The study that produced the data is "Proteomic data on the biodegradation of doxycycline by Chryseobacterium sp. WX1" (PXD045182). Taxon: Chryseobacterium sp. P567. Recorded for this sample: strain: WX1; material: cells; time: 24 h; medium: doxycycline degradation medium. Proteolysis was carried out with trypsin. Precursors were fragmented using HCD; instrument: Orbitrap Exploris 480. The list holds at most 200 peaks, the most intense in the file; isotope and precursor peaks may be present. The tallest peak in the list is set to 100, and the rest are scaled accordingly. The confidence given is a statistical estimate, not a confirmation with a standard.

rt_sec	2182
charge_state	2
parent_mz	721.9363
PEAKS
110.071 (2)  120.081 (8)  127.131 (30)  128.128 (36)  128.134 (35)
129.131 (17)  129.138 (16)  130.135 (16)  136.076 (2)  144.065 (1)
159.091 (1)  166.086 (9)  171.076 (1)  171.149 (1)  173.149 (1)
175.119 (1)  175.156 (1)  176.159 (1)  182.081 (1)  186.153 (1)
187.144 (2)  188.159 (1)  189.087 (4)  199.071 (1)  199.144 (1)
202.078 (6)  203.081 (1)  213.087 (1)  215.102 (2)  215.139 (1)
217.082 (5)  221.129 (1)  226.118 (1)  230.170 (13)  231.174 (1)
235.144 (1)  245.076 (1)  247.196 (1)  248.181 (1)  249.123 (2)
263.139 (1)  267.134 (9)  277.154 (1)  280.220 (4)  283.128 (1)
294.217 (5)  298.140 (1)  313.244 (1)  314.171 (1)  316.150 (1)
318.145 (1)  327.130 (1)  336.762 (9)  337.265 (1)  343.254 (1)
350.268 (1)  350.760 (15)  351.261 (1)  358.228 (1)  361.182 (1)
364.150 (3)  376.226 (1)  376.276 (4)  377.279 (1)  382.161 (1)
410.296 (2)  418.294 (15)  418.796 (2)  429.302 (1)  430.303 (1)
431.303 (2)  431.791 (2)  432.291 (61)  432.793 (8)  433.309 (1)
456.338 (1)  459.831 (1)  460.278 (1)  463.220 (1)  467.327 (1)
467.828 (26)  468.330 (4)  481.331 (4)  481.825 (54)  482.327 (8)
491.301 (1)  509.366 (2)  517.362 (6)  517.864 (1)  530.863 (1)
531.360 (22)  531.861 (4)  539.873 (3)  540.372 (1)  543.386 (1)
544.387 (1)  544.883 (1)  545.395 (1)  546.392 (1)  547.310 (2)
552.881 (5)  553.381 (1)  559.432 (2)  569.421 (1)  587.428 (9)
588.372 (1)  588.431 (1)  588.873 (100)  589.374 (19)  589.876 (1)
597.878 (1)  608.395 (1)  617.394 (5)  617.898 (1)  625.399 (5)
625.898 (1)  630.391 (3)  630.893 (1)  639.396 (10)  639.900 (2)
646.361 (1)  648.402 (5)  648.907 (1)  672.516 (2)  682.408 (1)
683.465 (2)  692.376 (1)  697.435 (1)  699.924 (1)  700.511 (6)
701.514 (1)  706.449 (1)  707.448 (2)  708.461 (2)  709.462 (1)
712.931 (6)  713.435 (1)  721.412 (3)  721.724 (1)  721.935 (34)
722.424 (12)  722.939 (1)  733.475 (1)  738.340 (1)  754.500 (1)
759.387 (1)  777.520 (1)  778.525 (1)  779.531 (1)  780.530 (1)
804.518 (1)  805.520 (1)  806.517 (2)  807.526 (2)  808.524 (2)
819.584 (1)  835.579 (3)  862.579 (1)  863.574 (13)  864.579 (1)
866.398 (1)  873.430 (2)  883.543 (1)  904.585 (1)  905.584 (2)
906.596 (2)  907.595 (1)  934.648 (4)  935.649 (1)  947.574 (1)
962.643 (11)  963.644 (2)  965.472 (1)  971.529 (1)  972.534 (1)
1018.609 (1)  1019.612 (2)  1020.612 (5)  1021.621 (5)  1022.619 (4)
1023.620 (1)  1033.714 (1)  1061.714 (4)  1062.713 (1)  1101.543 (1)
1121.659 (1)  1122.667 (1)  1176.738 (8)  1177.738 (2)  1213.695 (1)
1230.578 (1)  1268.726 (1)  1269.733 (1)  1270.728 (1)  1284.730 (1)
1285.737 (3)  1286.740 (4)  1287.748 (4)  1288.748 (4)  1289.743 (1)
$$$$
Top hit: (+229.16)-K(+229.16)IYVVDTF, 0.99
Formula: C64[13C]8H113N11[15N]2O17
Mass error: -0.4 ppm
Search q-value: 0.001
Precursor neutral mass: 1441.858 Da
Peak labels: 588.87: b6^2+, 481.83: b4^2+, 128.13: tag reporter, 128.13: tag reporter, 721.94: prec^2+, 127.13: tag reporter, 531.36: b5^2+, 589.37: b6^2+ isotope, 129.13: tag reporter, 129.14: tag reporter, 130.14: tag reporter, 230.17: whole tag, 863.57: b3, 962.64: b4, 639.40: b7^2+, 587.43: b1, 267.13: y2, 166.09: y1, 120.08: immonium F, 482.33: b4^2+ isotope, 1176.74: b6, 700.51: b2, 712.93: prec-H2O^2+, 217.08: internal-DT, 189.09: internal-DT-CO, 531.86: b5^2+ isotope, 934.65: a4, 1061.71: b5, 630.39: b7-H2O^2+, 835.58: a3, 364.15: y3-H2O, 136.08: immonium Y, 249.12: y2-H2O, 672.52: a2, 215.10: internal-VD, 963.64: b4 isotope, 559.43: a1, 639.90: b7^2+ isotope, 1177.74: b6 isotope, 713.44: prec-H2O^2+ isotope, 864.58: b3 isotope, 277.15: internal-IY, 1033.71: a5, 263.14: internal-YV, 316.15: internal-VDT, 235.14: internal-YV-CO, 463.22: y4-H2O, 231.17: whole tag isotope, 199.14: internal-VV, 314.17: internal-VVD, 589.88: b6^2+ 2nd isotope, 630.89: b7-H2O^2+ isotope, 171.15: internal-VV-CO, 701.51: b2 isotope, 1062.71: b5 isotope, 382.16: y3, 935.65: a4 isotope, 199.07: internal-DT-H2O, 588.43: b1 isotope, 298.14: internal-VDT-H2O